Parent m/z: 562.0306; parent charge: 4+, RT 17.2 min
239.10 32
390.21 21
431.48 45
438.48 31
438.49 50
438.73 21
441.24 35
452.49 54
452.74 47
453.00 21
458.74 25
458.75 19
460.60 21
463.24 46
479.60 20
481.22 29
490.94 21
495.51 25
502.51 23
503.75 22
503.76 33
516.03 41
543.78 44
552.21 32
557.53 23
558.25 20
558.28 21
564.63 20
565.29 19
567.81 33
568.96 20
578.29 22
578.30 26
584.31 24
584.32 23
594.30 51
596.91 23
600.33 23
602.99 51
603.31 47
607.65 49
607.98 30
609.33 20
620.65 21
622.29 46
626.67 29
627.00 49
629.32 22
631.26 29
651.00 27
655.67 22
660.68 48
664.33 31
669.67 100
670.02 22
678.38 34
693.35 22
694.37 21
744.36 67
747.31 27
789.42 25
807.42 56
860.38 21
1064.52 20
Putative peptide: GEDKSNIKAAWGKIGGHGAEYG
Estimated probability: 90%
Elemental formula: C98H149N29O32
Error: +0.4 ppm
Bonds covered: 8 of 21
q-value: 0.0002
Measured neutral mass: 2244.093 Da
Peaks accounted for:
mz,ion
239.10,y2+
463.24,b9-H2O++
557.53,precursor-H2O++++
602.99,b18+++
626.67,b19+++
629.32,b12++
631.26,b6+
669.67,b20+++
693.35,b13++
744.36,b7+
747.31,y8+
860.38,y9+

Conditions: Sample species: Mus musculus. Enzyme: none (no digestion step). Instrument of acquisition: timsTOF HT.